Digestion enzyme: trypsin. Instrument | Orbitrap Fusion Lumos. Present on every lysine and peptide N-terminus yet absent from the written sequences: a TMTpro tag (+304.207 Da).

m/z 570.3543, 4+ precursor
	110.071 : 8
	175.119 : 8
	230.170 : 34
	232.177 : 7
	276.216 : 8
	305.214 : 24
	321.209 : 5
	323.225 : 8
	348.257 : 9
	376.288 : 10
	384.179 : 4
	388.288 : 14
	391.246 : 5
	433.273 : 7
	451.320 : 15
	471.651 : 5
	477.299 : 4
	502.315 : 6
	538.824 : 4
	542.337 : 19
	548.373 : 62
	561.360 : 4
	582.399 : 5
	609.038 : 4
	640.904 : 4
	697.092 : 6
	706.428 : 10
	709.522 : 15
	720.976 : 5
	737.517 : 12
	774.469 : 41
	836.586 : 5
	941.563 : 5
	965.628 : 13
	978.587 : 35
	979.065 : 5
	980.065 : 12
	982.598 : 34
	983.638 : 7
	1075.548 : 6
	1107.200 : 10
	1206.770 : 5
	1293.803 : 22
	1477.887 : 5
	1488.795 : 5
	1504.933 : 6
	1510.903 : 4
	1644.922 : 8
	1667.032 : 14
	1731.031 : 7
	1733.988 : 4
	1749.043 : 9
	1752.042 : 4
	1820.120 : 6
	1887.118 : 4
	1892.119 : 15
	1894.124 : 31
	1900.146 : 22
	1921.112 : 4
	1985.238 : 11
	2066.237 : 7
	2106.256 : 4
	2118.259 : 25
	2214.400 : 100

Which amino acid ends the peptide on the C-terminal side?
Lysine, symbol K.

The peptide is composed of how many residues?
9 amino acid residues.

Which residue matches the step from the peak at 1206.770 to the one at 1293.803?
A residue mass of 87.032, that of serine (S), matches the observed gap of 87.033.

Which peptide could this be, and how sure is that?
KM(ox)TSKPEPK, 99%

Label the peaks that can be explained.
y1 451.320 | y2 548.373 | y4 774.469 | y5 1206.770 | y6 1293.803 | b1 737.517 | b5 1504.933 | b5^3 502.315 | b7 1731.031 | y8-CH4SO 1477.887 | b7-CH4SO 1667.032 | a1 709.522 | intact tag 305.214

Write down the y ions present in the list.
y1, y2, y4, y5 and y6.

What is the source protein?
5'-nucleotidase domain-containing protein 1 (Nt5dc1, Q8C5P5), residues 309 to 317.

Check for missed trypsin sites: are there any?
The missed-cleavage count is 1, with no cut after K1.